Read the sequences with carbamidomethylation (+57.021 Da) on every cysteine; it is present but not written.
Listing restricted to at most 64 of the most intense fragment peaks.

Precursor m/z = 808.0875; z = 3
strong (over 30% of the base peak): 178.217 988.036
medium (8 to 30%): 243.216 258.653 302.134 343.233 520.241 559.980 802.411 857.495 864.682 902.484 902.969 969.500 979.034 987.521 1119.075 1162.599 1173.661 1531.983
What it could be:
1. VSDFGLTK[GG]EASSTQDTGKLPVK, probability 0.80
2. VSDFGLTKEASSTQDTGK[GG]LPVK, probability 0.05
Positional isomers that this scan does not fully resolve.
Protein match: Tyrosine-protein kinase CSK (CSK, P41240); Location: 330-351; Taxon: Homo sapiens
Fragment annotation for the leading candidate:
mz,ion
302.13,b3
343.23,y3
802.41,parent-NH3³⁺
857.50,y8
902.48,y16²⁺
979.03,y18-NH3²⁺
987.52,y18²⁺
1173.66,y11

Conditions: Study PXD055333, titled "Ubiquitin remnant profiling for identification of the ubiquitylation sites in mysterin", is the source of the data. The biological source of the sample is Homo sapiens. Conditions of this sample: strain: HEK293T; material: cells; genotype: mysterin RZ finger mutant (H4509A) overexpression; extract: K-ε-GG ubiquitin remnant peptide enrichment. The peptides result from digestion with trypsin. MS2 spectra: HCD, acquired on Orbitrap Fusion Lumos.